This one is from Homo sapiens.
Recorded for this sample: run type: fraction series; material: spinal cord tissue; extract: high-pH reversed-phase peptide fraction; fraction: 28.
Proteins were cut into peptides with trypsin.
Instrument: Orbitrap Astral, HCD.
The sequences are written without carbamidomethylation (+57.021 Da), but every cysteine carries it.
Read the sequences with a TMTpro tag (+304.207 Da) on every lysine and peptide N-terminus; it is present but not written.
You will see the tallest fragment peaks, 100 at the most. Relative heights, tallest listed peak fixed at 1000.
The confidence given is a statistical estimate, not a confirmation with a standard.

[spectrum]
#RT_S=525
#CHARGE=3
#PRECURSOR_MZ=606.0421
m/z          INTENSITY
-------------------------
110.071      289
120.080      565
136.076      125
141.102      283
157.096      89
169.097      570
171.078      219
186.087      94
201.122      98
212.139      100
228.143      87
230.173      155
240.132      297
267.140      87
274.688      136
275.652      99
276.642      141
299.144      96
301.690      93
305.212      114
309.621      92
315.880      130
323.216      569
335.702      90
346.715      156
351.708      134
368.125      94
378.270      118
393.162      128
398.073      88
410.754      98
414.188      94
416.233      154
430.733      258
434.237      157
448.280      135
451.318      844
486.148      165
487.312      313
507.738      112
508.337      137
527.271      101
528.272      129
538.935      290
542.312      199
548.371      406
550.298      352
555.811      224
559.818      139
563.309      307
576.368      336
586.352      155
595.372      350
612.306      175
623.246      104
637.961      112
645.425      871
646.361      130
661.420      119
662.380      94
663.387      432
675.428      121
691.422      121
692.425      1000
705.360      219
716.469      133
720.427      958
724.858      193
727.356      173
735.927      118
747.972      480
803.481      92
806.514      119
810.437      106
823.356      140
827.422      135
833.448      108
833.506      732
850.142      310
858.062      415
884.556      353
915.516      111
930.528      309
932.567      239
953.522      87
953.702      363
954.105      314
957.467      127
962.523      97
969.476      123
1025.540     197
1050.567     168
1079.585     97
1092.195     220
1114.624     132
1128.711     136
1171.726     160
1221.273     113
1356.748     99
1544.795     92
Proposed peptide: SLASGLVPAAPPK
Chance of being right: 0.99
Other contenders: none found
Formula: C71[13C]14H144N16[15N]4O22
Mass error: -3.9 ppm
Cleavages seen: 9 of 12
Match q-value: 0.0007
Species: Homo sapiens
Precursor neutral mass: 1815.104 Da
Peptide ends: one end was not made by the enzyme
Peak assignments: 240.132 = int(PAA), 274.688 = y2^2, 305.212 = whole tag, 323.216 = y3^2, 434.237 = int(PAAPP), 451.318 = y1, 487.312 = b2-18, 548.371 = y2, 576.368 = b3, 645.425 = y3, 663.387 = b4, 692.425 = a5, 716.469 = y4, 720.427 = b5, 833.506 = b6, 884.556 = y6, 932.567 = b7